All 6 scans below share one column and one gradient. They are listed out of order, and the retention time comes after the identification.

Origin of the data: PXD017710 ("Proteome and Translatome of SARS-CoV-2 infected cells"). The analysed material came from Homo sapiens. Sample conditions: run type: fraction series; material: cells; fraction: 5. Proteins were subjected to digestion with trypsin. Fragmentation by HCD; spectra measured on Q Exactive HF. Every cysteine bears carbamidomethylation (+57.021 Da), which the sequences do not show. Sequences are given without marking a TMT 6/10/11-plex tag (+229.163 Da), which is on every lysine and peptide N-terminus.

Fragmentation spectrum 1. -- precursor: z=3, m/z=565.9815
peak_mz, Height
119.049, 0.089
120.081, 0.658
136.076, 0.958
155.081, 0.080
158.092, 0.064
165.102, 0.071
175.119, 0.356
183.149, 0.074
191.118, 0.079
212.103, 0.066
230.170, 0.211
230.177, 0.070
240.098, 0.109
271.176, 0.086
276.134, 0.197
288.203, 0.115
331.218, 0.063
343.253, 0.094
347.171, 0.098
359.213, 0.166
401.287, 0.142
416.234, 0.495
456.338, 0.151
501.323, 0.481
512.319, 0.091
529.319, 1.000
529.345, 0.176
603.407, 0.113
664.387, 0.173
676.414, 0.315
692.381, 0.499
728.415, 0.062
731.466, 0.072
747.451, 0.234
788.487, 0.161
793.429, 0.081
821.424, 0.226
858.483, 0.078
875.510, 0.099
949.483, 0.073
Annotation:
immonium F 120.081
immonium Y 136.076
y1-NH3 158.092
y1 175.119
cleaved tag 230.170
y2-NH3 271.176
FQ internal 276.134
y2 288.203
a1 331.218
QAF internal 347.171
b1 359.213
y3 401.287
b2 416.234
a3 501.323
y4-NH3 512.319
b3 529.319
y4 529.345
a4 664.387
y5 676.414
b4 692.381
y6 747.451
a5 793.429
b5 821.424
y7-NH3 858.483
y7 875.510
b6 949.483
Likeliest peptide: EGLYEQAFQLLR
Confidence in the match: very strong
tR = 122.5 min

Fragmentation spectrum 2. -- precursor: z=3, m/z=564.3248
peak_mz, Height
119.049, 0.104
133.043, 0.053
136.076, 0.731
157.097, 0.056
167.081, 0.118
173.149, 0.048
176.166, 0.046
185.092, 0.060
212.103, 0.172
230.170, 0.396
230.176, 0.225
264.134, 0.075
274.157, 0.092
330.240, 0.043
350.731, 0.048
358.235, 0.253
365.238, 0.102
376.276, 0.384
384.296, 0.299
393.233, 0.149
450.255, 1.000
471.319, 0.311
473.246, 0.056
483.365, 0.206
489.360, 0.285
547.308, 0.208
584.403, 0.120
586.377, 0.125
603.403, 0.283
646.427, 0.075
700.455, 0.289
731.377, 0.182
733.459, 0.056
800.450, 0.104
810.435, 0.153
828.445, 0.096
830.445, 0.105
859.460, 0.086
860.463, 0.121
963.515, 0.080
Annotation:
immonium Y 136.076
PS-CO internal 157.097
PS-H2O internal 167.081
PS internal 185.092
PN internal 212.103
cleaved tag 230.170
y4^2+ 350.731
a1 365.238
y1 376.276
b1 393.233
b2 450.255
y2 489.360
b3 547.308
y3-NH3 586.377
y3 603.403
y4 700.455
a6 800.450
b6-H2O 810.435
b6 828.445
Likeliest peptide: YGPPPSYPNLK
Confidence in the match: very strong
tR = 70.1 min

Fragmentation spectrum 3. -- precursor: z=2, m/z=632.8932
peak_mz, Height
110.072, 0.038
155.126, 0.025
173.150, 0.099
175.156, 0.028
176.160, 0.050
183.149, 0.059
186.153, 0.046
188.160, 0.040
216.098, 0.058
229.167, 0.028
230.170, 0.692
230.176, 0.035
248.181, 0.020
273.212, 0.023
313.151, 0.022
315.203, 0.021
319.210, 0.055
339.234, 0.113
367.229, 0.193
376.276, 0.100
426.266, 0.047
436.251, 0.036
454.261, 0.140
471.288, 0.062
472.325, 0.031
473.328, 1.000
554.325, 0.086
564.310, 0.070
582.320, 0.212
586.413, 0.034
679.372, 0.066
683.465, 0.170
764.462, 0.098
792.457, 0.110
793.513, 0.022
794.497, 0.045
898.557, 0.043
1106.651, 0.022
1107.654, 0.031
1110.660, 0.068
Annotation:
immonium H 110.072
SQ internal 216.098
cleaved tag 230.170
SQP internal 313.151
a1 339.234
b1 367.229
y1 376.276
a2 426.266
b2-H2O 436.251
b2 454.261
y2 473.328
a3 554.325
b3-H2O 564.310
b3 582.320
y3 586.413
b4 679.372
y4 683.465
a5 764.462
b5 792.457
y5-NH3 794.497
y6 898.557
Likeliest peptide: HSQPIPK
Confidence in the match: very strong
tR = 16.0 min

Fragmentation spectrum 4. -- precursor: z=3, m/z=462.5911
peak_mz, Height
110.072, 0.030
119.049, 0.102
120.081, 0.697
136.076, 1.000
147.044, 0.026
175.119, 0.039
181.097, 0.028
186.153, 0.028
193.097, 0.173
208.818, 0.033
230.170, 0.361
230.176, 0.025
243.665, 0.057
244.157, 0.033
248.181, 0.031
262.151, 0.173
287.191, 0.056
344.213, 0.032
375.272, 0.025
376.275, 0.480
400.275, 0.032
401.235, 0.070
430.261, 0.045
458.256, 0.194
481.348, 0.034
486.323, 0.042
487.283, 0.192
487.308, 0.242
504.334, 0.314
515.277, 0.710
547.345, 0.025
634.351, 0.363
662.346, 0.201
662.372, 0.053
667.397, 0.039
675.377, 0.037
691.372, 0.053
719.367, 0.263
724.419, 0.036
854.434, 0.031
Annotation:
immonium F 120.081
immonium Y 136.076
cleaved tag 230.170
y2-NH3^2+ 244.157
b1 287.191
b2 344.213
y1 376.275
b3 401.235
a4 430.261
b4 458.256
y2-H2O 486.323
a5 487.283
y2-NH3 487.308
y2 504.334
b5 515.277
a6 634.351
b6 662.346
y3 667.397
a7 691.372
b7 719.367
y4 724.419
Likeliest peptide: GGGGGFGYQK
Confidence in the match: very strong
tR = 36.7 min

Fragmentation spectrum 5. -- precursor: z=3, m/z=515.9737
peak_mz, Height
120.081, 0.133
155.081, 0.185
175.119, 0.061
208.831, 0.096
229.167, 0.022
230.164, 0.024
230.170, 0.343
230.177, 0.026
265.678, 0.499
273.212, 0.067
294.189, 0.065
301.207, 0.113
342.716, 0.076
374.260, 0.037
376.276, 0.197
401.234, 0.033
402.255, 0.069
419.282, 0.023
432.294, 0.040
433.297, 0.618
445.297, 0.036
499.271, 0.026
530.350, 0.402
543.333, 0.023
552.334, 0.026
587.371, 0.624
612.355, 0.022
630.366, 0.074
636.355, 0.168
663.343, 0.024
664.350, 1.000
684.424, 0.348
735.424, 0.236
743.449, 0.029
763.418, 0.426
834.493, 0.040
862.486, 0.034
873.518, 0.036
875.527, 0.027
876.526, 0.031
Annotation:
immonium F 120.081
PG internal 155.081
cleaved tag 230.170
y3^2+ 265.678
a1 273.212
y4^2+ 294.189
b1 301.207
y5^2+ 342.716
a2 374.260
y1 376.276
b2 402.255
y2 433.297
b3-H2O 499.271
y3 530.350
y4 587.371
a4 636.355
b4 664.350
y5 684.424
a5 735.424
b5 763.418
a6 834.493
b6 862.486
Likeliest peptide: ATDFVVPGPGK
Confidence in the match: very strong
tR = 74.6 min

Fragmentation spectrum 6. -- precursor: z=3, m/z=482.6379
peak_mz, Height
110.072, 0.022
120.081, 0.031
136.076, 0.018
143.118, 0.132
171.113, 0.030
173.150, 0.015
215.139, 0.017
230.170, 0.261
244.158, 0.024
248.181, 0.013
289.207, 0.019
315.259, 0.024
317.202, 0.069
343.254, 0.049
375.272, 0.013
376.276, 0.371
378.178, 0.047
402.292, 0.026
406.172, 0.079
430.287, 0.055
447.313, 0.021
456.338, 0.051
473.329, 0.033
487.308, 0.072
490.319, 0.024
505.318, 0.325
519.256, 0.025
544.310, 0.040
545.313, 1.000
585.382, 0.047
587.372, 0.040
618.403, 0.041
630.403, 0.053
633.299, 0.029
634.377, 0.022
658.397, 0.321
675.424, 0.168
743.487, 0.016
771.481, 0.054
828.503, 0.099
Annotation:
LG-CO internal 143.118
LG internal 171.113
cleaved tag 230.170
y2-H2O^2+ 244.158
a1 289.207
b1 317.202
y1 376.276
a2 402.292
b2 430.287
y2-H2O 487.308
y2 505.318
b3 545.313
y3 618.403
a4 630.403
b4 658.397
y4 675.424
a5 743.487
b5 771.481
b6 828.503
Likeliest peptide: SLDLLGLEK
Confidence in the match: very strong
tR = 108.3 min